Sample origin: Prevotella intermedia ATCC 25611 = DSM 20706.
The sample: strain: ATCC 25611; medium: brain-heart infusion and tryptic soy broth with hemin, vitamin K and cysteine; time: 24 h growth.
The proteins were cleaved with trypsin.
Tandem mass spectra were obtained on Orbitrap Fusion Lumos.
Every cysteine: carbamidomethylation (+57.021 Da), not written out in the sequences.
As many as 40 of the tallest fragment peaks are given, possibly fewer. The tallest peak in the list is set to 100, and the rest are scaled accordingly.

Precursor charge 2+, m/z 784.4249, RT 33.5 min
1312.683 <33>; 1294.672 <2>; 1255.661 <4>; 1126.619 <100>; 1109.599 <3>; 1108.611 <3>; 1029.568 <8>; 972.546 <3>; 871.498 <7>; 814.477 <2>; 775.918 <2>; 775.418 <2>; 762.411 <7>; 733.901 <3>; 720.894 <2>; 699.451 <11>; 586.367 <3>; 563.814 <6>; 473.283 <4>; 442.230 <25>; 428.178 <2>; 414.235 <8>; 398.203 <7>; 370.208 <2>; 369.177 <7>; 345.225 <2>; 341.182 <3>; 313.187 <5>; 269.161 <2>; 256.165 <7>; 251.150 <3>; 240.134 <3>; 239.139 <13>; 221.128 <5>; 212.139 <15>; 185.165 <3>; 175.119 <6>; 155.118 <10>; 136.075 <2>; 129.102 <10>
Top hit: (+26.02)-TKGEPGTGDIIQAVR (prob. 80%)
Measured neutral mass: 1566.835 Da
Interpreted peaks:
1312.683 <33> "y13"; 1294.672 <2> "b13"; 1255.661 <4> "y12"; 1126.619 <100> "y11"; 1109.599 <3> "y11-NH3"; 1108.611 <3> "y11-H2O"; 1029.568 <8> "y10"; 972.546 <3> "y9"; 871.498 <7> "y8"; 814.477 <2> "y7"; 775.918 <2> "p-NH3++"; 775.418 <2> "p-H2O++"; 762.411 <7> "?"; 733.901 <3> "?"; 720.894 <2> "y14++"; 699.451 <11> "y6"; 586.367 <3> "y5"; 563.814 <6> "y11++"; 473.283 <4> "y4"; 442.230 <25> "b4"; 428.178 <2> "int. PGTGD"; 414.235 <8> "a4"; 398.203 <7> "?"; 370.208 <2> "?"; 369.177 <7> "b8-NH3++"; 345.225 <2> "y3"; 341.182 <3> "?"; 313.187 <5> "b3"; 269.161 <2> "?"; 256.165 <7> "b2"; 251.150 <3> "?"; 240.134 <3> "?"; 239.139 <13> "b2-NH3"; 221.128 <5> "?"; 212.139 <15> "?"; 185.165 <3> "?"; 175.119 <6> "y1"; 155.118 <10> "?"; 136.075 <2> "?"; 129.102 <10> "?"